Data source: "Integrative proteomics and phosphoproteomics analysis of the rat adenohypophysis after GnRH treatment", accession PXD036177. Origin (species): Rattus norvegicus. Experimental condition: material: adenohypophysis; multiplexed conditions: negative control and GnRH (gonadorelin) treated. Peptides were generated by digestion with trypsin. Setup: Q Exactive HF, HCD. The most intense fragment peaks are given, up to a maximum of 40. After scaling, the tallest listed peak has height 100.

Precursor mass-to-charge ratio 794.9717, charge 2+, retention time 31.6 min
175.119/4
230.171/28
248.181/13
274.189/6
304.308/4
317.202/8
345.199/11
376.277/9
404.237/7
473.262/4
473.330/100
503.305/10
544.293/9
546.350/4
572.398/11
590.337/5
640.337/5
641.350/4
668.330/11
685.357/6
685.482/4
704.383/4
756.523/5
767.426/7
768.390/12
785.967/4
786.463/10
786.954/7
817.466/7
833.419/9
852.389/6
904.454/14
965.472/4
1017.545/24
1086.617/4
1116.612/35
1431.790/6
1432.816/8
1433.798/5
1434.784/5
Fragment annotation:
376.277 → y1
473.330 → y2
572.398 → y3
685.482 → y4
756.523 → y5
317.202 → b1
404.237 → b2
503.305 → b3
590.337 → b4
704.383 → b5
833.419 → b6
904.454 → b7
1017.545 → b8
1116.612 → b9
785.967 → precursor-H2O(2+)
786.463 → precursor-NH3(2+)
230.171 → whole tag
Likeliest peptide: [+229.1629]-SSVSNEALVPK[+229.1629]
Probability: 0.99
Modifications: a TMT 6/10/11-plex tag on the N-terminus and a TMT 6/10/11-plex tag on K11 | Chemical formula: C64[13C]8H123N15[15N]2O22 | Theoretical neutral mass: 1587.9238 Da | Intensity explained: 65% | Species: Rattus norvegicus | Neutral mass: 1587.929 Da | Cleavage: one end was not made by the enzyme | Residues the ladder does not order: none